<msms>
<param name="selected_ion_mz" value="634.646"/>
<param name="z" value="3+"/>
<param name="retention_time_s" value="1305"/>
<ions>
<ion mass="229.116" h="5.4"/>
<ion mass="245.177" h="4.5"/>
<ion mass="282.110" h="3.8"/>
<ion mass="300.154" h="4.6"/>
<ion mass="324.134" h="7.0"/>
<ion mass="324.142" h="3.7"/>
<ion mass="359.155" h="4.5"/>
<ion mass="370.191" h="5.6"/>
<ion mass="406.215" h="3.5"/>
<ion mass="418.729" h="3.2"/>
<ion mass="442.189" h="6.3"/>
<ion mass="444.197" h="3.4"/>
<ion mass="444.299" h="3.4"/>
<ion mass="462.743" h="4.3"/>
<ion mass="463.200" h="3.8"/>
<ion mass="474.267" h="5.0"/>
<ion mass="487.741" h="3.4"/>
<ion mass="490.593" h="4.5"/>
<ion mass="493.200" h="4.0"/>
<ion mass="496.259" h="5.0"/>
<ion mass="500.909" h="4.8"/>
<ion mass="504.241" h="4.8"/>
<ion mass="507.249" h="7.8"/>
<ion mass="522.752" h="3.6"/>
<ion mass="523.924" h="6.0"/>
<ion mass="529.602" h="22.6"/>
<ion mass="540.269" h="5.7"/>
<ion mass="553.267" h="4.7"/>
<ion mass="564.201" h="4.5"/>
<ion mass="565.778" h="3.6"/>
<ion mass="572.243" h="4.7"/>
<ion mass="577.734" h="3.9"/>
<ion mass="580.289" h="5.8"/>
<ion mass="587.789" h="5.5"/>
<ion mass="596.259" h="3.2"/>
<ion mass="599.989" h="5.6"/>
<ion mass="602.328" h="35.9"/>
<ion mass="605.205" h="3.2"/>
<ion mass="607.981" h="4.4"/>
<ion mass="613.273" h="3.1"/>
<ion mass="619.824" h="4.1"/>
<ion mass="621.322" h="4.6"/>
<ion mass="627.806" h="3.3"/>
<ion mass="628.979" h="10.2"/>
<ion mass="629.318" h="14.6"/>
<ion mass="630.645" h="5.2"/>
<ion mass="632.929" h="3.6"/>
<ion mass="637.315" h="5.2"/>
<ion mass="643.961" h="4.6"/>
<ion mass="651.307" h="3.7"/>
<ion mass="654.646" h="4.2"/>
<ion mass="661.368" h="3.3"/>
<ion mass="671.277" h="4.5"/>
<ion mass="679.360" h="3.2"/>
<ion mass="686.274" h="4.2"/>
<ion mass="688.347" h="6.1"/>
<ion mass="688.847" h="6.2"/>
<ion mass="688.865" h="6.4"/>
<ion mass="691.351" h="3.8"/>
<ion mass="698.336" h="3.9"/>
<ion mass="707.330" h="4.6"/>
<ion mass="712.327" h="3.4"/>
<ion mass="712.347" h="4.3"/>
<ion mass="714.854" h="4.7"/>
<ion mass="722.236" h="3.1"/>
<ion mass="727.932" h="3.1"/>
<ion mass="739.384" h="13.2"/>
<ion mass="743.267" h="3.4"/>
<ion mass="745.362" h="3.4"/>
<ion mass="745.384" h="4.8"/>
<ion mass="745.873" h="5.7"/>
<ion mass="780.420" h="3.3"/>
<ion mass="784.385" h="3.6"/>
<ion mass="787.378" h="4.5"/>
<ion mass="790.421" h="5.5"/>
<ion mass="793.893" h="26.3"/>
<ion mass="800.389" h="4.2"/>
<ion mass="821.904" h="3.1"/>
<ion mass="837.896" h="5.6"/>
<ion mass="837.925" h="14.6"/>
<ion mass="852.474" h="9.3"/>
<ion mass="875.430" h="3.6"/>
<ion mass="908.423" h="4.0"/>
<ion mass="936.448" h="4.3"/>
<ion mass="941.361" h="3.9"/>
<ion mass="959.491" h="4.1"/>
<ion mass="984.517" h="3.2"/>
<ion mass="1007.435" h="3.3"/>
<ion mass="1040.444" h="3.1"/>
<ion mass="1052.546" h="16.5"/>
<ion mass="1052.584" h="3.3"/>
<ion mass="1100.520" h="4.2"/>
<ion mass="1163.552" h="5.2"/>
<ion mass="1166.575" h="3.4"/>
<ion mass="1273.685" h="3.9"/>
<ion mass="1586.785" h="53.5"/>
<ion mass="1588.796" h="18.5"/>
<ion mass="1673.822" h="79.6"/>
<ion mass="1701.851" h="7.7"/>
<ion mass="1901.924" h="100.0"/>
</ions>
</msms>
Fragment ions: b2 at 229.116; internal EVA at 300.154; b6-NH3(2+) at 324.142; y6(2+) at 370.191; y4 at 474.267; y13(3+) at 529.602; y5 at 602.328; y10(2+) at 619.824; precursor-NH3(3+) at 628.979; precursor-NH3(3+) 13C at 629.318; y11(2+) at 688.347; y11(2+) 13C at 688.847; y6 at 739.384; y12(2+) at 745.362; y13(2+) at 793.893; y7 at 852.474; y9 at 1052.546; b10 at 1163.552; y13 at 1586.785; y14 at 1673.822; precursor at 1901.924
Sequence: DLSPNHWAEIHQEVAR (near certain)
Molecular formula: C83H124N26O26
Theoretical neutral mass: 1900.9180 Da
Matched intensity: 54%
Bond coverage: 10 of 15
Source protein: Rho guanine nucleotide exchange factor 40 (Arhgef40, Q3UPH7)
Location: 665-680
Protein's organism: Mus musculus
Precursor neutral mass: 1900.916 Da
Order taken from the database: D1-L2, A8-E9, E13-R16

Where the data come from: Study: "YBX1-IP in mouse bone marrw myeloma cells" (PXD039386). This one is from Mus musculus. The sample: material: bone marrow myeloma cells; treatment: immunoprecipitation with anti-YBX1 antibody; extract: YBX1 immunoprecipitate, in-gel trypsin digest. The protease here was trypsin. Mass spectrometer: Q Exactive HF. Fragmentation method: CID.